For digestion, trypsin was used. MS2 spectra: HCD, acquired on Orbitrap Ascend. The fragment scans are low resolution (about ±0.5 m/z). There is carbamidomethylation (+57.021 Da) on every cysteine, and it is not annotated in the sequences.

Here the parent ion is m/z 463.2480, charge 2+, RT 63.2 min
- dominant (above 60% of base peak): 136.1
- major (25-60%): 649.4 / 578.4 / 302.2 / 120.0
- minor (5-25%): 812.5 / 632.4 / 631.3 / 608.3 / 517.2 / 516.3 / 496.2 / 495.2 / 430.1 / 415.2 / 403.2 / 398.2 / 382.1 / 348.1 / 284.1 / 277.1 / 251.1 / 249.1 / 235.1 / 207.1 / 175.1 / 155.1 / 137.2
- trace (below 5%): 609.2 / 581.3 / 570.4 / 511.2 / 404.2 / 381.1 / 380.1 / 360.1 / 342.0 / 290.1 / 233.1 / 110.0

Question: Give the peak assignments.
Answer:
136.1 → imm. Y
302.2 → y2
578.4 → y4
120.0 → imm. F
348.1 → b3
415.2 → y3
398.2 → y3-NH3
155.1 → y1
251.1 → b2
284.1 → y2-H2O
233.1 → b2-H2O
511.2 → b4

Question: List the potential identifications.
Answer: SYPYLFK[Label:13C(6)15N(2)]
Chance of being right: 0.99

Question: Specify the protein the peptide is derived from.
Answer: Serine/threonine-protein kinase SMG1 (SMG1, Q96Q15), residues 2149 to 2155.